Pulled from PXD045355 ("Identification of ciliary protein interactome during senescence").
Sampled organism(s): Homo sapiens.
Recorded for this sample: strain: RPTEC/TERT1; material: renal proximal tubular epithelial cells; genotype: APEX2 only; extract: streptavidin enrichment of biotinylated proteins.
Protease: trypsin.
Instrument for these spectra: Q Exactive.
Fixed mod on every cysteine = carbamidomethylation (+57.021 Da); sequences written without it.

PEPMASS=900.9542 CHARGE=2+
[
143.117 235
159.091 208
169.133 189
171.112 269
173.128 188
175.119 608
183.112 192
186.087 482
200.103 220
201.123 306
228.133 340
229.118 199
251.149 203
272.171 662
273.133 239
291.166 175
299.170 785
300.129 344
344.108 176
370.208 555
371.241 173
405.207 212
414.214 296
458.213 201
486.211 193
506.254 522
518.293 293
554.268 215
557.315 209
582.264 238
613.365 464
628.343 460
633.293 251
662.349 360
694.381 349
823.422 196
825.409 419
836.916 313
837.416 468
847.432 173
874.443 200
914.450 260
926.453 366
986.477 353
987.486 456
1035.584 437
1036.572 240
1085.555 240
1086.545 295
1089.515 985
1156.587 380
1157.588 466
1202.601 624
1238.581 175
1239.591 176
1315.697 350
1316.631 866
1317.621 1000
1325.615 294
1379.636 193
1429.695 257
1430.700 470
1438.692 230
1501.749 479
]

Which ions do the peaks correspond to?
1089.52 y10; 1202.60 y11; 506.25 y5; 186.09 b2; 1501.75 y13; 825.41 y8; 926.45 y9; 662.35 y7; 1315.70 y12; 300.13 b3; 414.21 int(NWL); 582.26 b5-NH3; 405.21 y4; 159.09 immonium W; 458.21 a4; 486.21 b4; 291.17 y3

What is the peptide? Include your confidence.
GQNWLIYTYGVTNSGK
Reliability: fairly high, 90%

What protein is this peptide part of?
Kinesin-like protein KIF20A (KIF20A, O95235), residues 151 to 166.

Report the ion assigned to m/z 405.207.
Assignment for m/z 405.207: y4, i.e. the last 4 residues (NSGK), charge 1+.